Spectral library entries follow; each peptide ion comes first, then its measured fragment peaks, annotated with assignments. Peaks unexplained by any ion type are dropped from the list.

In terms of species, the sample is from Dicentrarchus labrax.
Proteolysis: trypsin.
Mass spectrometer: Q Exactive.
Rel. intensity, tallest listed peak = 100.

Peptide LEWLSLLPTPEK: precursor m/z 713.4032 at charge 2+
* x=102.0552 y=13 E immonium
* x=129.1024 y=24 y1-H2O
* x=130.0863 y=20 y1-NH3
* x=147.1126 y=22 y1
* x=159.0915 y=100 W immonium
* x=173.1281 y=11 int LS-CO
* x=201.1235 y=17 int LS
* x=215.1389 y=40 a2
* x=227.1019 y=10 int PE
* x=243.1336 y=34 b2
* x=373.2079 y=60 y3
* x=429.2139 y=22 b3
* x=553.2979 y=16 y5-H2O
* x=571.3071 y=40 y5
* x=684.3900 y=25 y6
* x=797.4739 y=14 y7
* x=884.5062 y=54 y8
* x=997.5872 y=21 y9
* x=1183.6603 y=18 y10
P(correct): 99%